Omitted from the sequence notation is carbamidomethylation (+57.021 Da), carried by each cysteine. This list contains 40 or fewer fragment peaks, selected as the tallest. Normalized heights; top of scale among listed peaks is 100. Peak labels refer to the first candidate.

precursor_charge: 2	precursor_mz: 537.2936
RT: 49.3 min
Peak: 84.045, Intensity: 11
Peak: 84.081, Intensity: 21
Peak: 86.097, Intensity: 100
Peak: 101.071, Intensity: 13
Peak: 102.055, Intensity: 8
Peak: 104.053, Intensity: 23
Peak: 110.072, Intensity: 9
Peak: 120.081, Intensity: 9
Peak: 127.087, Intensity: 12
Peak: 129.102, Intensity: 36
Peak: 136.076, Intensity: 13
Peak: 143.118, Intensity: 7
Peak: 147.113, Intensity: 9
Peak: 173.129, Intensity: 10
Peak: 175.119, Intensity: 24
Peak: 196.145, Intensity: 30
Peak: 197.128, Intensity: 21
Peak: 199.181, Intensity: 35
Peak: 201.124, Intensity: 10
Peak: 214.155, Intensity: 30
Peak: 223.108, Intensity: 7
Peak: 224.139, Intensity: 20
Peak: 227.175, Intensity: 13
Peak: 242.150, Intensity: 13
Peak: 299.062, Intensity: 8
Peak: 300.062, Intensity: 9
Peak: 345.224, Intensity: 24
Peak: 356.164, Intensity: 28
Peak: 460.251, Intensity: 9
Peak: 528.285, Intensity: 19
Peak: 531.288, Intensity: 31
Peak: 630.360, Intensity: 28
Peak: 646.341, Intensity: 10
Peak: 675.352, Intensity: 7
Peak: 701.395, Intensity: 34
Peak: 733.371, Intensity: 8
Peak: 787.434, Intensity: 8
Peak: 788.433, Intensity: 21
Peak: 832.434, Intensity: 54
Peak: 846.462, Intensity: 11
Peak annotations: 175.12 [y1], 345.22 [y3], 460.25 [y4], 531.29 [y5], 630.36 [y6], 701.40 [y7], 832.43 [y8], 242.15 [b2], 224.14 [b2-H2O], 356.16 [b3-NH3], 101.07 [a1], 214.16 [a2], 528.29 [precursor-H2O 2+], 84.05 [imm Q-NH3], 86.10 [imm L/I], 104.05 [imm M]
ID: QLMAVADVAR
Conf.: 0.99
Chemical formula: C45H80N14O14S
Calculated monoisotopic mass: 1072.5699 Da
Bond coverage: 7 of 9
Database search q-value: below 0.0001
Protein: Glucosidase 2 subunit beta (DPMN_056755, A0A9D4CV50)
Position in protein: 331-340
Organism: Dreissena polymorpha
Observed mass: 1072.573 Da

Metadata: The sample material stems from Dreissena polymorpha. Proteins were cut into peptides with trypsin. Spectra from Q Exactive.